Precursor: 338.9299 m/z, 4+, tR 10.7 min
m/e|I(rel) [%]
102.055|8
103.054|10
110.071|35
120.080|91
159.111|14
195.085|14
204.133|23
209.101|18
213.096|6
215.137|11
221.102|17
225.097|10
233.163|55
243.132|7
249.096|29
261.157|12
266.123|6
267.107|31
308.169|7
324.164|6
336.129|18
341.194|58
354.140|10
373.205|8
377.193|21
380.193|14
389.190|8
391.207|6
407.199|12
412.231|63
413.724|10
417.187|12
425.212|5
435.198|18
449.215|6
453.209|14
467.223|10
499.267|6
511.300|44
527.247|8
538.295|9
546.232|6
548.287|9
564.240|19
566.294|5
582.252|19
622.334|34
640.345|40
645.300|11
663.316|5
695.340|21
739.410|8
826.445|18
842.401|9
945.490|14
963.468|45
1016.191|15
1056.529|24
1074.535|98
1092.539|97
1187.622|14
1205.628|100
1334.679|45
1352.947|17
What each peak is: 204.13 (y2 +GK) | 341.19 (y3 +H) | 412.23 (y4 +A) | 511.30 (y5 +V) | 640.35 (y6 +E) | 739.41 (y7 +V) | 826.45 (y8 +S) | 413.72 (y8(2+)) | 1092.54 (y10 +EH) | 1205.63 (y11 +I) | 261.16 (b2 +FI) | 842.40 (b7) | 324.16 (y3-NH3) | 622.33 (y6-H2O) | 945.49 (y9-H2O) | 1074.54 (y10-H2O) | 1187.62 (y11-H2O) | 695.34 (b6-H2O) | 566.29 (b10-H2O(2+)) | 233.16 (a2) | 195.09 (int(HG)) | 209.10 (int(AH)) | 215.14 (int(IE-CO)) | 225.10 (int(HS)) | 243.13 (int(IE)) | 249.10 (int(EH-H2O)) | 266.12 (int(AHG)) | 267.11 (int(EH)) | 308.17 (int(VAH)) | 336.13 (int(EHS-H2O)) | 354.14 (int(EHS)) | 380.19 (int(IEH)) | 453.21 (int(EHSV)) | 467.22 (int(IEHS)) | 102.06 (imm. E) | 110.07 (imm. H) | 120.08 (imm. F)
Potential peptides:
* FIEHSVEVAHGK | 0.99
Monoisotopic mass: 1351.6884 Da; Precursor error: +1.5 ppm; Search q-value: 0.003; From protein: Lysosomal-associated transmembrane protein 5 (LAPTM5, Q13571); Location: 36-47; Measured neutral mass: 1351.690 Da; Residues whose order the peaks leave open: E3-H4, G11-K12

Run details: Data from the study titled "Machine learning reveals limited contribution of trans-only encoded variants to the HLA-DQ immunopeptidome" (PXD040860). The material is from Homo sapiens. Sample details: run type: fraction series; strain: IHW09075; material: HLA-homozygous B lymphoblastoid cells; medium: RPMI with 15% fetal bovine serum and sodium pyruvate; extract: HLA-DQ-bound peptides (SPVL3 antibody affinity eluate); fraction: RP-HPLC fraction 16. The analysis was done without digesting the sample with a protease. The data come from TripleTOF 5600.